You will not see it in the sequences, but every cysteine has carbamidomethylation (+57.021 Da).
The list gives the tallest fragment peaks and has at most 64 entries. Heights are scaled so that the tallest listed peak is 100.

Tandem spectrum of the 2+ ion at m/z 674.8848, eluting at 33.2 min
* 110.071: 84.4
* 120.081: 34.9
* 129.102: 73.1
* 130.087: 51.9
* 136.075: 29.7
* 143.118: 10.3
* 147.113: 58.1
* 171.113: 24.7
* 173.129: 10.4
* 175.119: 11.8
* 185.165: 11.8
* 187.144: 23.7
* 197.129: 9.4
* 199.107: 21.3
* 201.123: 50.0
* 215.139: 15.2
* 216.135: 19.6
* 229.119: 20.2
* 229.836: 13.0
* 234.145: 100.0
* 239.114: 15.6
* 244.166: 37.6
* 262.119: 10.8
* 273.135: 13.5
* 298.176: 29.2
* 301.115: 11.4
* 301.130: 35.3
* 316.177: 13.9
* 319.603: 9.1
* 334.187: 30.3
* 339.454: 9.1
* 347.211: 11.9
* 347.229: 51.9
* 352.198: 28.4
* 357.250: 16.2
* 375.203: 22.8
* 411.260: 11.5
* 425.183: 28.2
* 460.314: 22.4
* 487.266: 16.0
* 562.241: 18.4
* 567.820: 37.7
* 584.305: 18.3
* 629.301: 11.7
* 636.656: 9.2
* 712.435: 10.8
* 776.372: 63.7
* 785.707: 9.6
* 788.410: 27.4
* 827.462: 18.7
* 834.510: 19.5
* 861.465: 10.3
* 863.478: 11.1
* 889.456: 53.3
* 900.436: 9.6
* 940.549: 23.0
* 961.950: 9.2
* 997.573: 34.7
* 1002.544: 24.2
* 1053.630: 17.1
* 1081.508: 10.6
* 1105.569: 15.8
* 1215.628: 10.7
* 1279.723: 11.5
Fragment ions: 147.113 y1 +K, 234.145 y2 +S, 347.229 y3 +L, 460.314 y4 +I, 834.510 y7 +NFL, 997.573 y8 +Y, 567.820 y9^2 +H, 215.139 b2 +IT, 352.198 b3 +H, 629.301 b5 +YN, 776.372 b6 +F, 889.456 b7 +L, 1002.544 b8 +I, 129.102 y1-18, 130.087 y1-17, 216.135 y2-18, 197.129 b2-18, 334.187 b3-18, 187.144 a2, 861.465 a7, 173.129 LS-28 internal, 201.123 LS internal, 239.114 TH internal, 262.119 NF internal, 273.135 HY-28 internal, 301.130 HY internal, 375.203 NFL internal, 425.183 YNF internal, 562.241 HYNF internal, 110.071 Imm-H, 120.081 Imm-F, 136.075 Imm-Y
Top candidate: ITHYNFLILSK
Confidence: high, 99%
Modifications: none
Bonds covered: 9 of 10
Neutral mass: 1347.755 Da

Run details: Protease for the digest: trypsin. Instrument for these spectra: Q Exactive.